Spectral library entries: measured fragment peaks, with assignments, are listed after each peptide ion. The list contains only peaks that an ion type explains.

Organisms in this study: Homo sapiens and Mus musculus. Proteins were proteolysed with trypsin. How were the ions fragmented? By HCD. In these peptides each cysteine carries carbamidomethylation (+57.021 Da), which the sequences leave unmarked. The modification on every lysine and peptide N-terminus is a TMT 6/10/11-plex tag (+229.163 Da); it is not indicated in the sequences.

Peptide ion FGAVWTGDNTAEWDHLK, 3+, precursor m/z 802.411
110.07 20 imm H
159.09 38 imm W
230.17 93 whole tag
313.71 29 y3 2+
376.28 100 y1
464.27 10 y5 2+
477.30 9 a3
489.36 81 y2
505.30 45 b3
519.78 9 y6-H2O 2+
576.36 12 a4
604.36 83 b4
626.42 69 y3
741.44 36 y4
762.44 12 a5
790.44 43 b5
891.49 22 b6
927.52 24 y5
1056.56 17 y6
1063.53 29 b8
1127.60 9 y7
1177.57 12 b9
1478.69 13 b12
1779.79 9 b14
Posterior probability: 99%

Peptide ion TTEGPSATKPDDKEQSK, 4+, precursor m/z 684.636
230.17 100 whole tag
303.22 8 a1
331.22 16 b1
376.28 9 y1
432.26 8 b2
463.31 10 y2
533.31 8 a3
539.34 45 y5 2+
561.31 19 b3
591.37 12 y3
596.85 36 y6 2+
618.33 16 b4
666.38 27 b9 2+
680.13 10 prec-H2O 4+
680.39 14 prec-NH3 4+
702.89 36 y8 2+
706.74 9 y13 3+
720.41 8 y4
725.75 12 y14 3+
772.42 21 b11 2+
829.94 26 b12 2+
873.45 8 b7
974.51 8 b8
1404.77 9 y8
Posterior probability: 99%

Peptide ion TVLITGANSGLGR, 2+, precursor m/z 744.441
158.09 12 y1-NH3
175.12 29 y1
215.11 13 y2-NH3
230.17 100 whole tag
303.22 29 a1
331.22 85 b1
402.24 8 y4
402.29 21 a2
412.28 10 b2-H2O
430.29 70 b2
489.28 9 y5
515.37 12 a3
543.37 82 b3
586.29 10 y6-NH3
656.45 44 b4
731.38 26 y8
735.43 22 prec-H2O 2+
757.50 19 b5
814.52 14 b6
832.43 51 y9
885.56 16 b7
945.51 46 y10
1058.59 49 y11
1143.66 10 b10
1157.66 37 y12
Posterior probability: 99%

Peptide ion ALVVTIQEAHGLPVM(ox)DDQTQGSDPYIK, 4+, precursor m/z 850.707
110.07 18 imm H
136.08 11 imm Y
230.17 99 whole tag
233.13 13 internal PY-CO
261.12 12 internal PY
301.21 11 b1
375.24 9 y4 2+
376.28 77 y1
414.29 22 b2
489.36 41 y2
513.36 20 b3
612.43 40 b4
646.38 9 b10 2+
652.43 23 y3
674.90 29 b11 2+
695.47 13 b5-H2O
713.48 28 b5
731.44 25 b12 2+
749.48 100 y4
864.51 11 y5
951.55 11 y6
1008.56 15 y7
1154.70 15 b9
Posterior probability: 90%

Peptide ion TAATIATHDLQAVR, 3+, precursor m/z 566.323
110.07 34 imm H
158.09 5 y1-NH3
175.12 33 y1
230.17 13 whole tag
239.11 7 internal TH
253.09 14 internal HD
331.22 6 b1
345.22 8 y3
354.14 5 internal THD
402.25 14 b2
419.73 35 y7 2+
470.25 6 y8 2+
473.29 42 b3
546.34 6 a4
560.32 6 prec-H2O 3+
574.34 100 b4
586.37 51 y5
612.84 5 b10 2+
659.43 8 a5
669.41 11 b5-H2O
676.87 7 b11 2+
687.42 38 b5
701.39 72 y6
758.46 34 b6
838.45 32 y7
841.49 8 b7-H2O
859.51 19 b7
939.50 21 y8
1010.53 17 y9
Posterior probability: 99%